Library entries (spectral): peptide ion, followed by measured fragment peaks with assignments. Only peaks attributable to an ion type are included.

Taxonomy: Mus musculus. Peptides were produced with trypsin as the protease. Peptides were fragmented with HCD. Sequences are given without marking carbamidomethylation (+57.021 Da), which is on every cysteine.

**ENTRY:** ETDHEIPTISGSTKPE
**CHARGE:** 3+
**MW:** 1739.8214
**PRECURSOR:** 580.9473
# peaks
[102.06,335] a1
[110.07,327] immonium H
[213.09,48] b2-18
[229.12,287] y4-17^2
[231.10,50] b2
[245.11,809] y2
[258.14,82] int(ISG)
[300.65,75] y6-18^2
[333.14,95] int(SGST)
[373.21,262] y3
[380.19,51] int(HEI)
[382.14,86] int(DHE)
[465.17,164] b4-18
[474.26,62] y4
[483.18,272] b4
[561.29,187] y5
[594.22,458] b5-18
[612.22,755] b5
[618.31,229] y6
[697.31,184] a6
[705.34,316] y7
[707.30,515] b6-18
[725.31,1000] b6
[905.40,331] b8-18
[923.41,181] b8
//
Confidence in the match: 0.99

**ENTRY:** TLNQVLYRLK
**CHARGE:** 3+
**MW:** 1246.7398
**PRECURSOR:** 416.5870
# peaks
[101.07,199] immonium Q
[112.09,14] immonium R-17
[129.10,252] y1-18
[130.09,126] y1-17
[136.08,351] immonium Y
[147.11,129] y1
[187.14,1000] a2
[200.14,15] y3-17^2
[215.14,88] b2
[243.11,225] int(NQ)
[260.20,63] y2
[290.18,15] y4^2
[320.17,17] int(YR)
[342.18,77] int(NQV)
[346.73,26] y5^2
[433.26,31] int(LYR)
[451.78,24] y7-17^2
[508.80,18] y8-17^2
[532.33,20] int(VLYR)
[562.34,19] y4-17
[579.36,211] y4
[675.42,50] y5-17
[692.44,391] y5
[791.51,279] y6
//
Confidence in the match: 0.99

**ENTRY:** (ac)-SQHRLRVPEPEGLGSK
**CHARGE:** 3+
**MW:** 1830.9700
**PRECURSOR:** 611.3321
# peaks
[101.07,75] immonium Q
[101.11,44] immonium K
[102.06,162] a1
[110.07,242] immonium H
[129.10,1000] y1-18
[130.09,746] y1-17
[143.12,135] int(GL-28)
[147.11,756] y1
[171.11,103] int(GL)
[197.13,52] int(VP)
[199.11,182] int(PE-28)
[216.13,153] y2-18
[227.10,131] int(PE)
[234.15,275] y2
[273.16,25] y3-18
[284.12,144] int(PEG)
[291.17,274] y3
[397.21,46] int(PEGL)
[402.22,102] b6-17^2
[410.73,168] b6^2
[451.75,75] b7-17^2
[461.27,107] y5
[508.79,59] b8^2
[551.27,45] b4
[564.80,58] b9-17^2
[573.31,328] b9^2
[605.33,116] prec-18^3
[669.35,49] y7-18
[677.85,60] b11-17^2
[686.36,271] b11^2
[705.87,54] b12-18^2
[706.36,69] b12-17^2
[714.87,462] b12^2
[771.42,106] b13^2
[771.92,113] b13^2 iso1
[779.43,45] y14-17^2
[791.42,53] b14-17^2
[799.92,307] b14^2
[820.45,40] b6
[834.44,148] b15-18^2
[843.44,93] b15^2
[902.50,200] b7-17
[919.52,38] b7
[1128.59,97] b9-17
//
Confidence in the match: 0.99

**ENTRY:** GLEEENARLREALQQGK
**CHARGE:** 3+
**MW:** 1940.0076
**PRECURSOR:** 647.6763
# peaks
[101.07,169] immonium Q
[102.06,127] immonium E
[129.10,577] y1-18
[130.09,226] y1-17
[143.12,1000] a2
[147.11,293] y1
[171.11,295] b2
[186.12,93] y2-18
[187.11,54] y2-17
[204.13,213] y2
[300.15,48] b3
[314.18,61] y3-18
[315.17,85] y3-17
[332.19,29] y3
[443.22,28] y4-17
[642.00,116] prec-17^3
[649.33,20] b11^2
[684.85,45] b12^2
[692.39,26] y12^2
[741.39,116] b13^2
[748.40,23] y13-17^2
[756.92,53] y13^2
[805.42,244] b14^2
[812.92,123] y14-17^2
[821.44,111] y14^2
[869.44,92] b15^2
[876.95,61] y15-18^2
[877.45,200] y15-17^2
[885.96,317] y15^2
[889.45,25] b16-17^2
[897.96,82] b16^2
[898.46,99] b16^2 iso1
[899.42,20] b8
//
Confidence in the match: 0.99

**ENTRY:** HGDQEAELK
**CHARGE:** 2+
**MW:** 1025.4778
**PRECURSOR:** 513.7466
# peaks
[102.06,174] immonium E
[110.07,1000] immonium H
[129.10,372] y1-18
[130.09,332] y1-17
[147.11,488] y1
[195.09,102] b2
[201.09,103] int(EA)
[260.20,81] y2
[292.10,75] b3-18
[310.11,88] b3
[319.63,53] b6^2
[438.17,61] b4
[460.28,56] y4
[567.22,232] b5
[638.25,191] b6
[767.29,198] b7
[889.42,75] y8
//
Confidence in the match: 0.99